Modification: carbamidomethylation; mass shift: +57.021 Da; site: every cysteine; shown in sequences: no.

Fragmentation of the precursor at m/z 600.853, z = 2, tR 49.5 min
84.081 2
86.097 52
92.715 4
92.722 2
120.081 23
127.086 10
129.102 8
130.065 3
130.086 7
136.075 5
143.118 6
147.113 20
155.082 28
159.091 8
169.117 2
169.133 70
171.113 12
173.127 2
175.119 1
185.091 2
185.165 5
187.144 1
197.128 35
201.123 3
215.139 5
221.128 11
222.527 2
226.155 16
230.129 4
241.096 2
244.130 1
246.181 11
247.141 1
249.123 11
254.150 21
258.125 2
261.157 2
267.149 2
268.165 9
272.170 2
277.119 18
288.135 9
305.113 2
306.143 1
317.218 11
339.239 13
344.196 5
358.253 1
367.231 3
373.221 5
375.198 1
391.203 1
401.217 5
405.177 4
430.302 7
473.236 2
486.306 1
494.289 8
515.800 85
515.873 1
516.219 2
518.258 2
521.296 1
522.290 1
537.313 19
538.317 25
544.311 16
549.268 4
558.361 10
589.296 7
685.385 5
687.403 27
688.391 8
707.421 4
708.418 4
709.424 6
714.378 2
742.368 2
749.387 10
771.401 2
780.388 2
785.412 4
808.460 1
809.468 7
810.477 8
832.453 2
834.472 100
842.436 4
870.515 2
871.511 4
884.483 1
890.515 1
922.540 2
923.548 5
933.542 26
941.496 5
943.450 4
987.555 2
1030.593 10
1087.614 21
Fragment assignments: y1+ 147.113, y2+ 246.181, y3+ 317.218, y4+ 430.302, y5+ 558.361, y6+ 687.403, y7+ 834.472, y8+ 933.542, y9+ 1030.593, y9++ 515.800, y10+ 1087.614, y10++ 544.311, b2+ 171.113, b3+ 268.165, b4+ 367.231, b7+ 771.401, b8+ 884.483, y1-H2O+ 129.102, y1-NH3+ 130.086, a2+ 143.118, a4+ 339.239, int. GP-CO 127.086, int. GP 155.082, int. PV-CO 169.133, int. PV 197.128, int. FE-CO 249.123, int. GPV 254.150, int. FE 277.119, int. PVF 344.196, int. GPVF 401.217, int. FEQ 405.177, int. PVFE 473.236, int. FEQL 518.258, int. PVFEQL 714.378, K-NH3 immonium 84.081, L/I immonium 86.097, F immonium 120.081
Top hit: IGPVFEQLAVK
P(correct): 99%
Alternative assignments: none in contention
Modifications: none; Calculated monoisotopic mass: 1199.6914 Da; Intensity explained: 72%; Cleavages seen: 10 of 10; Protein match: Thioredoxin-like protein 1 (PSYICH_LOCUS8621, A0A9P0D274); Position in protein: 40-50; Stretches of unproven order: none

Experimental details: The sample was prepared from Psylliodes chrysocephalus. Sample conditions: material: whole body, adult females (pool of 4). For digestion, trypsin was used. Instrument: Q Exactive (fragmentation by HCD).